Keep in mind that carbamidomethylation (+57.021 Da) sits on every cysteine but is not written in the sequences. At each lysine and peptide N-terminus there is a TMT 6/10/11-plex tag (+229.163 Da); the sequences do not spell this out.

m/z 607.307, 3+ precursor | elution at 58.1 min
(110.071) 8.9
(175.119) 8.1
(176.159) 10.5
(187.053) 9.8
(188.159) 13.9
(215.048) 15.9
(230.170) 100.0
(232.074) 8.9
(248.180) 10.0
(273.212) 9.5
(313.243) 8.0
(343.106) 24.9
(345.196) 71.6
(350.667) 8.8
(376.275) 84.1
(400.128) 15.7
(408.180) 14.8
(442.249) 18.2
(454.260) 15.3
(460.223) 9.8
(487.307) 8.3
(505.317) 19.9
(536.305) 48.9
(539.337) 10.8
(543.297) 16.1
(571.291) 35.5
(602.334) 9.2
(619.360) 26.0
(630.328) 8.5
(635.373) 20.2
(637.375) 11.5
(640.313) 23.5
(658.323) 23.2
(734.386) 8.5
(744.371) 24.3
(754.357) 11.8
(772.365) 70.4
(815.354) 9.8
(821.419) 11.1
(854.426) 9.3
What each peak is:
| m/z | ion |
|---|---|
| 376.275 | y1 +K |
| 505.317 | y2 +E |
| 619.360 | y3 +N |
| 734.386 | y4 +D |
| 821.419 | y5 +S |
| 460.223 | y10(3+) |
| 345.196 | b1 +D |
| 442.249 | b2 +P |
| 571.291 | b3 +E |
| 658.323 | b4 +S |
| 772.365 | b5 +N |
| 487.307 | y2-H2O |
| 602.334 | y3-NH3 |
| 640.313 | b4-H2O |
| 754.357 | b5-H2O |
| 543.297 | a3 |
| 630.328 | a4 |
| 744.371 | a5 |
| 230.170 | tag ion |
Putative IDs:
* DPESNINSDNEK	0.99
Chemical formula: C69[13C]8H124N18[15N]2O30 | Cleavages seen: 10 of 11 | Source protein: ATP-dependent DNA/RNA helicase DHX36 (DHX36, Q9H2U1) | Protein's organism: Homo sapiens | Neutral mass: 1818.899 Da | Order taken from the database: I6-N7

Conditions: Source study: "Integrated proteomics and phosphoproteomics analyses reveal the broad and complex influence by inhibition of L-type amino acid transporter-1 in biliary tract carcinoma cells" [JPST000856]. The sample was taken from Homo sapiens. The sample: strain: KKU-213; material: biliary tract cancer cells; extract: whole proteome. Protease: trypsin. Recorded on Q Exactive.